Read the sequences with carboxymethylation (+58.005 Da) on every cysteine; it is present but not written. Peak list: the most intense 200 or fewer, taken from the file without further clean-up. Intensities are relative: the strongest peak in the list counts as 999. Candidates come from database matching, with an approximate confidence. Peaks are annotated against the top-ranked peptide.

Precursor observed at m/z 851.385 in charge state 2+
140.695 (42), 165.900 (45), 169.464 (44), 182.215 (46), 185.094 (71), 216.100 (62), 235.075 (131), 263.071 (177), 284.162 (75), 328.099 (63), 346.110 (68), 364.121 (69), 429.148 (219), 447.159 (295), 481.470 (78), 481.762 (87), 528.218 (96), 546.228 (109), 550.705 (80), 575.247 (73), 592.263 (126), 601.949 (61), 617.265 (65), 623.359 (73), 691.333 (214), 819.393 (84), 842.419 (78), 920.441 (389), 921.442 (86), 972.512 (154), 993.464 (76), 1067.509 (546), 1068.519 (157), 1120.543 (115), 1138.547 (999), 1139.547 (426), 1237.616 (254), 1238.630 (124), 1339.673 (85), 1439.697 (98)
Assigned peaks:
592.263 → y5+
691.333 → y6+ +V
819.393 → y7+ +Q
920.441 → y8+ +T
1067.509 → y9+ +F
1138.547 → y10+ +A
1237.616 → y11+ +V
263.071 → b2+ +TC
364.121 → b3+ +T
1120.543 → y10-H2O+
346.110 → b3-H2O+
447.159 → b4-H2O+
546.228 → b5-H2O+
617.265 → b6-H2O+
235.075 → a2+
921.442 → y8+ 13C
1068.519 → y9+ 13C
1139.547 → y10+ 13C
Candidate sequences:
- TCTTVAFTQVNSEDK, probability 0.99
Elemental formula: C70H112N18O29S | Calculated monoisotopic mass: 1700.7563 Da | Matched intensity: 70% | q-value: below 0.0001 | Protein match: Large ribosomal subunit protein eL8 (Rpl7a, P12970) | Organism: Mus musculus | Observed mass: 1700.755 Da

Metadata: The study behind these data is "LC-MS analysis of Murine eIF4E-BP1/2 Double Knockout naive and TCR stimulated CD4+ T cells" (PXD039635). The sample was sourced from Mus musculus. Experimental condition: material: CD4+ T cells. Enzymatic digestion was performed using trypsin. The measurements were made on Orbitrap Fusion.